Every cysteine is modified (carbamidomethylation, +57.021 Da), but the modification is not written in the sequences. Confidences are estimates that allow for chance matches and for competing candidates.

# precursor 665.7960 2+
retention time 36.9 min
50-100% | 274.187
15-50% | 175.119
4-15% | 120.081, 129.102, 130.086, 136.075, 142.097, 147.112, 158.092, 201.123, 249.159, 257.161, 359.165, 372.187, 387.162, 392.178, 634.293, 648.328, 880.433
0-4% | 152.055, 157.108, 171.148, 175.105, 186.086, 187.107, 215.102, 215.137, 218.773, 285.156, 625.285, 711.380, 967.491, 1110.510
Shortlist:
#1 RDDM[Oxidation]EFFAQR 60%
#2 other 40%
Precursor neutral mass: 1329.577 Da
Interpreted peaks: 120.081 = immonium F; 157.108 = y1-18; 158.092 = y1-17; 175.119 = y1; 359.165 = a3; 387.162 = b3; 880.433 = y7-64

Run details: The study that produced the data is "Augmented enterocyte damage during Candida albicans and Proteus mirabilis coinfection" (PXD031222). Species in the dataset: Candida albicans and Proteus mirabilis HI4320. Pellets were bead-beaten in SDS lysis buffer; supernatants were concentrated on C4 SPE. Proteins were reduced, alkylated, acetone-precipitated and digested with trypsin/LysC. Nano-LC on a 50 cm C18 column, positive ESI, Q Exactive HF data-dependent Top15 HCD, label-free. Protein cleavage by trypsin. What were the spectra measured on? Q Exactive HF.